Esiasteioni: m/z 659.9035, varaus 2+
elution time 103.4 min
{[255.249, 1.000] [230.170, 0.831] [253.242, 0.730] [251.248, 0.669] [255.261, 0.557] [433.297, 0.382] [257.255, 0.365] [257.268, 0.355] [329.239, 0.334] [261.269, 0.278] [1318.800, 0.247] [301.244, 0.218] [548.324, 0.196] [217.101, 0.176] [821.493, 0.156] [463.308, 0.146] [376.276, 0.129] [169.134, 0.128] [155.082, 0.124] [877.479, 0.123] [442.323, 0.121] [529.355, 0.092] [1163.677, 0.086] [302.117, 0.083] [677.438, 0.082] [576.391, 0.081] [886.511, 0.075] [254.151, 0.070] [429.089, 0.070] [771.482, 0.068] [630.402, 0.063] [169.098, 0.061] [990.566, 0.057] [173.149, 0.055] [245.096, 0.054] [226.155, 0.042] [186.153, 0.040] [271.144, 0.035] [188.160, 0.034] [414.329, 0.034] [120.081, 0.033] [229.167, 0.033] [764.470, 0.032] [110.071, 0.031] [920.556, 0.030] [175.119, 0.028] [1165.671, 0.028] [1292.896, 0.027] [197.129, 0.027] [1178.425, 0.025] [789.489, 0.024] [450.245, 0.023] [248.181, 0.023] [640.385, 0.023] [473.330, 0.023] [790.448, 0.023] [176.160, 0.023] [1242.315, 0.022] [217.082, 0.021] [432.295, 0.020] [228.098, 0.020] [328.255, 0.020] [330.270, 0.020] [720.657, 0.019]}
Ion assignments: y1 (376.28), y2 (433.30), y3 (548.32), y5 (790.45), y6 (877.48), y7 (990.57), b1 (329.24), b2 (442.32), b3 (529.36), b5 (771.48), b6 (886.51), b4-H2O (640.39), a1 (301.24), a2 (414.33), p (1318.80), cleaved tag (230.17)
Rank 1: [TMT6plex]-VISELN[Deamidated]GK[TMT6plex]
Confidence in the match: 0.99
Molecular formula: C53[13C]8H105N11[15N]2O18
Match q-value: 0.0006
Taxon: Cyprinodon variegatus
Order taken from the database: E4-L5

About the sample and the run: The sample was taken from Cyprinodon variegatus. Conditions of this sample: run type: fraction series; material: liver; sex: male; TMT mix: 5 ethinyl estradiol 100 ng/L pools and 5 solvent control (DMSO) pools; time: 7 days exposure. Peptides were produced with trypsin as the protease. The instrument was LTQ Orbitrap Elite.